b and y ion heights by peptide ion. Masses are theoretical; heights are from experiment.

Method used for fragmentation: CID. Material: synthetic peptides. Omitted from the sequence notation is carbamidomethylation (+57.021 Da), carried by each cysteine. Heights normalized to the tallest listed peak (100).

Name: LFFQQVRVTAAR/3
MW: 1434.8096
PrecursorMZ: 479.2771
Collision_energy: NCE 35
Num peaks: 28
159.10 1 y3++
175.12 1 y1
246.16 1 y2
259.16 1 y5++
261.16 14 b2
317.19 1 y3
337.21 5 y6++
386.74 5 y7++
408.23 2 b3
418.24 1 y4
450.77 8 y8++
460.26 75 b7++
509.80 1 b8++
514.80 11 y9++
517.31 2 y5
536.29 1 b4
560.32 1 b9++
588.34 100 y10++
595.84 2 b10++
631.36 1 b11++
661.87 24 y11++
664.35 1 b5
673.41 1 y6
763.41 1 b6
772.48 1 y7
900.54 1 y8
919.51 1 b7
1018.58 1 b8

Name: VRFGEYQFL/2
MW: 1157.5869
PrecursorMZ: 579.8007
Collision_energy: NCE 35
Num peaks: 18
256.18 7 b2
279.17 25 y2
295.16 1 b5++
376.69 1 b6++
403.25 1 b3
407.23 3 y3
440.72 8 b7++
460.27 1 b4
514.25 100 b8++
530.27 1 y8++
589.31 10 b5
699.33 1 y5
752.37 9 b6
756.36 1 y6
880.43 49 b7
903.42 12 y7
1027.50 9 b8
1059.53 1 y8

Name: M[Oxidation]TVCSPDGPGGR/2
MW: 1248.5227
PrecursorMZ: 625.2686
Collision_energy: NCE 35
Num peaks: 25
175.12 1 y1
232.14 3 y2
249.09 23 b2
279.64 1 y6++
289.16 1 y3
328.16 1 y7++
348.16 31 b3
386.21 10 y4
443.24 37 y5
451.69 3 y9++
501.23 6 y10++
508.19 15 b4
558.26 5 y6
595.22 13 b5
655.32 63 y7
692.27 1 b6
742.35 52 y8
807.30 17 b7
864.32 4 b8
902.38 100 y9
961.38 1 b9
1001.45 28 y10
1018.40 2 b10
1075.42 2 b11
1102.49 2 y11

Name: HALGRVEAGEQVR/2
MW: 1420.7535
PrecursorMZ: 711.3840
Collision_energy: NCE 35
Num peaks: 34
209.10 14 b2
274.19 3 y2
322.19 9 b3
330.18 1 y6++
379.21 3 b4
382.21 1 b7++
402.25 36 y3
417.73 1 b8++
444.23 1 y8++
446.24 1 b9++
510.76 6 b10++
522.28 4 y9++
531.29 4 y4
535.31 16 b5
550.79 10 y10++
574.79 63 b11++
588.31 17 y5
607.34 15 y11++
624.33 25 b12++
634.38 10 b6
642.85 17 y12++
659.35 100 y6
763.42 82 b7
788.39 20 y7
834.46 10 b8
887.46 45 y8
891.48 8 b9
1020.52 66 b10
1043.56 1 y9
1100.58 8 y10
1148.58 16 b11
1213.66 1 y11
1247.65 41 b12
1284.70 1 y12

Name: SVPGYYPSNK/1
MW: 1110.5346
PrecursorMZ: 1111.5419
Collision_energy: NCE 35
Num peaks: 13
341.18 1 b4
348.19 1 y3
445.24 24 y4
504.25 1 b5
608.30 7 y5
667.31 1 b6
764.36 1 b7
771.37 2 y6
828.39 2 y7
851.39 1 b8
925.44 100 y8
965.44 1 b9
1024.51 1 y9